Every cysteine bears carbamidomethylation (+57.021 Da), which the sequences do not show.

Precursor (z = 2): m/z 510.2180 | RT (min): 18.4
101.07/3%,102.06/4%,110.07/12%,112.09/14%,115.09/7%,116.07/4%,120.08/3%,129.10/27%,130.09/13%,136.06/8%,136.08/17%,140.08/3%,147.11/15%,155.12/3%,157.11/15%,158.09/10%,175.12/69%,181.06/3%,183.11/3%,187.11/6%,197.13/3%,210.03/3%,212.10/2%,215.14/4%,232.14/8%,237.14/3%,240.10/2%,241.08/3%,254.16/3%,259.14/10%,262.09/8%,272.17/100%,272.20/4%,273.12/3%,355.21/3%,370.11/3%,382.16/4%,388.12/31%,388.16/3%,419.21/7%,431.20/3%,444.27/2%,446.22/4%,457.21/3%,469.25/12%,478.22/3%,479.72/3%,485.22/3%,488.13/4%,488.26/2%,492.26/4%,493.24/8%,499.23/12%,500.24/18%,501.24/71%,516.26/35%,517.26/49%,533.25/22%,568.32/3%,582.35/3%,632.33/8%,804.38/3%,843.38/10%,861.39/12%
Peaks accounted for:
175.12	y1 +R
272.17	y2 +P
419.21	y3 +M[Oxidation]
533.25	y4 +N
632.33	y5 +V
241.08	b2 +[Gln->pyro-Glu]-QE
388.12	b3 +M[Oxidation]
157.11	y1-H2O
158.09	y1-NH3
254.16	y2-H2O
355.21	y3-CH4SO
469.25	y4-CH4SO
568.32	y5-CH4SO
370.11	b3-H2O
478.22	parent-CH4SO²⁺
101.07	immonium Q
102.06	immonium E
112.09	immonium R-NH3
Interpretation: [Gln->pyro-Glu]-QEM[Oxidation]VNM[Oxidation]PR
Chance of being right: 0.99
Precursor mass error: +0.2 ppm
Explained intensity: 42%
Taxon: Mus musculus
Neutral mass: 1018.421 Da
Residues the ladder does not order: Q1-E2

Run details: The sample is from Mus musculus. Conditions of this sample: material: brain lysate; extract: RNA pulldown eluate (biotin elution). The enzyme used for digestion was trypsin. Measured on Q Exactive HF.